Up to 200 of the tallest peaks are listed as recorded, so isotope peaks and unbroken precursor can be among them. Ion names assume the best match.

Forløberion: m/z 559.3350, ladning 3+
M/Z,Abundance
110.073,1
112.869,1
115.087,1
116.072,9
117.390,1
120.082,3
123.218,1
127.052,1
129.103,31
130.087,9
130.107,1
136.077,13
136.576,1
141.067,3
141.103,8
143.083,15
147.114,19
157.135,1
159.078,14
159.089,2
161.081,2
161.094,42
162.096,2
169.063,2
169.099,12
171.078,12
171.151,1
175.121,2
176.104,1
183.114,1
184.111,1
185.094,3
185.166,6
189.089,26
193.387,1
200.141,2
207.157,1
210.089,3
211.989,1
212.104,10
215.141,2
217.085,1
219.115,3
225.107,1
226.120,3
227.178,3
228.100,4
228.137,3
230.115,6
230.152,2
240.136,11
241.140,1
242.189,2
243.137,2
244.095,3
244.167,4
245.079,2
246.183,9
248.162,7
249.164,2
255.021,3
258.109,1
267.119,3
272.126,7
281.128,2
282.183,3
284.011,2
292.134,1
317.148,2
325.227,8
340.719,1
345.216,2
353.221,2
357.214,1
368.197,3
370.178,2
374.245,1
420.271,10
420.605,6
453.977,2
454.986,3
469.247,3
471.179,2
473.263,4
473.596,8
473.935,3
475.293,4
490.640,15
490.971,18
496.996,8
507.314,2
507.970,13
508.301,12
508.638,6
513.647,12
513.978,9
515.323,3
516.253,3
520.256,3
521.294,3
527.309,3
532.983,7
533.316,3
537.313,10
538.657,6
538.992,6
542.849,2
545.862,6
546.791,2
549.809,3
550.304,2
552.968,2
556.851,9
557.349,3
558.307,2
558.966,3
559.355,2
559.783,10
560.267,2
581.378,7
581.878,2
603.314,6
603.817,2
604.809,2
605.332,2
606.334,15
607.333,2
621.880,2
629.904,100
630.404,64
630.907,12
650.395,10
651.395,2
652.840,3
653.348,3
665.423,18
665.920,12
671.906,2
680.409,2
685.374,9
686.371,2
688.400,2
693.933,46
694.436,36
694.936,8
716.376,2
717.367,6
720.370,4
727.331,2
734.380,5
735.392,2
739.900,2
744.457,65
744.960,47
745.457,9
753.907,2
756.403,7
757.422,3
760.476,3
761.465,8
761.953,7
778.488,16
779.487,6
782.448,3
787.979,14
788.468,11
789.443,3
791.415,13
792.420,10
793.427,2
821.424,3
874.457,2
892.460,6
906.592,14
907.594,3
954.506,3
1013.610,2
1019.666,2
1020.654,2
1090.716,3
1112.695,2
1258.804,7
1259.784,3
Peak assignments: 115.087 [internal-AA-CO], 129.103 [y1-H2O], 130.087 [y1-NH3], 130.107 [y1-H2O M+1], 136.077 [imm. Y], 141.067 [internal-TG-H2O], 141.103 [internal-AP-CO], 143.083 [internal-AA], 147.114 [y1], 159.078 [internal-TG], 161.094 [a2], 162.096 [a2 M+1], 169.099 [internal-AP], 171.078 [b2-H2O], 189.089 [b2], 200.141 [internal-QV-CO], 212.104 [internal-TGA-H2O], 226.120 [internal-GAP], 228.137 [internal-QV], 230.115 [internal-TGA], 240.136 [internal-APA], 241.140 [internal-APA M+1], 242.189 [internal-IK], 246.183 [y2], 272.126 [b3-H2O], 292.134 [internal-YQ], 317.148 [internal-STGA], 353.221 [internal-PAAI], 357.214 [y3-NH3], 374.245 [y3], 533.316 [internal-KLYQ], 537.313 [y4], 545.862 [y9²⁺], 581.378 [y10²⁺], 581.878 [y10²⁺ M+1], 629.904 [y11²⁺], 630.404 [y11²⁺ M+1], 630.907 [y11²⁺ M+2], 650.395 [y5], 651.395 [y5 M+1], 665.423 [y12²⁺], 665.920 [y12²⁺ M+1], 693.933 [y13²⁺], 694.436 [y13²⁺ M+1], 694.936 [y13²⁺ M+2], 744.457 [y14²⁺], 744.960 [y14²⁺ M+1], 745.457 [y14²⁺ M+2], 761.465 [y6-NH3], 778.488 [y6], 779.487 [y6 M+1], 787.979 [y15²⁺], 906.592 [y7], 907.594 [y7 M+1], 1019.666 [y8], 1090.716 [y9], 1258.804 [y11]
Sequence: TSTGAPAAIKKLYQVK (99%)
Molecular formula: C76H130N20O22; Error: +9.7 ppm; From protein: Macrophage-capping protein (CAPG, P40121); Position in protein: 128-143; Species: Homo sapiens

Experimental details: Organism: Homo sapiens. The digest was prepared with trypsin. Peptides were fragmented with HCD.